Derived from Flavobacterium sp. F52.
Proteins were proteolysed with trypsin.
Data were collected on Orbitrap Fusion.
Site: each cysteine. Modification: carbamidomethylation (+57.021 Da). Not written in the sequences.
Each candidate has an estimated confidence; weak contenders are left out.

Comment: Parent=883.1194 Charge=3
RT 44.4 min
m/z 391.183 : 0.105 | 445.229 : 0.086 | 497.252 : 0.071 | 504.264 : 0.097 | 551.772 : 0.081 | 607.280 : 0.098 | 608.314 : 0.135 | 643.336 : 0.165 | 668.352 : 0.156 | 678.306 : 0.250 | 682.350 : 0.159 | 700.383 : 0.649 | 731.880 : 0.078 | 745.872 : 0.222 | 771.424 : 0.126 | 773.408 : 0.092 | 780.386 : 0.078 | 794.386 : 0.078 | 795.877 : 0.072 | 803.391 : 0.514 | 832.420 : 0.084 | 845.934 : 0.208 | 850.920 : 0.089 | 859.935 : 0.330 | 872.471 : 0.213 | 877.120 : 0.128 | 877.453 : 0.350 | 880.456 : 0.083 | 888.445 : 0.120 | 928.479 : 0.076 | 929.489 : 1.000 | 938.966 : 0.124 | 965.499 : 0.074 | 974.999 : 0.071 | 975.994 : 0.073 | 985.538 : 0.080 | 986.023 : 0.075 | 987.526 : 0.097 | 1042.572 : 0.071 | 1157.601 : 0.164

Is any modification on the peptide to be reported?
Yes, list deamidation on N4.

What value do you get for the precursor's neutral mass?
2646.336 Da, found by subtracting 1.00728 from the m/z and multiplying the difference by 3.

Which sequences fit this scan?
YKEN[Deamidated]AAPIVDLFQDLGTAPVIDEK
How sure: 90%

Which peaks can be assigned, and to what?
y(9) (929.489), y(6) (700.383), b(14)^2 (803.391), prec-NH3^3 (877.453), b(15)^2 (859.935), b(6) (678.306), b(13)^2 (745.872), y(8) (872.471), y(12)^2 (643.336), y(11) (1157.601), b(11)^2 (608.314), prec-H2O^3 (877.120), y(7) (771.424), b(17)^2 (938.966), b(8) (888.445), y(3) (391.183), y(4) (504.264), y(14)^2 (773.408), b(15)-H2O^2 (850.920), y(16)^2 (880.456), b(10)^2 (551.772), b(14)-H2O^2 (794.386), y(17)-NH3^2 (928.479), y(10) (1042.572)

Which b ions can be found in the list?
b6, b8, b10, b11, b13, b14, b15 and b17.

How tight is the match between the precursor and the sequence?
Computed m/z 883.1216, giving -2.5 ppm error.

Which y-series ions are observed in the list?
y3, y4, y6, y7, y8, y9, y10, y11, y12, y14 and y16.

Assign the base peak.
What appears at m/z 929.489 is y(9), namely the last 9 residues (GTAPVIDEK), charge 1+.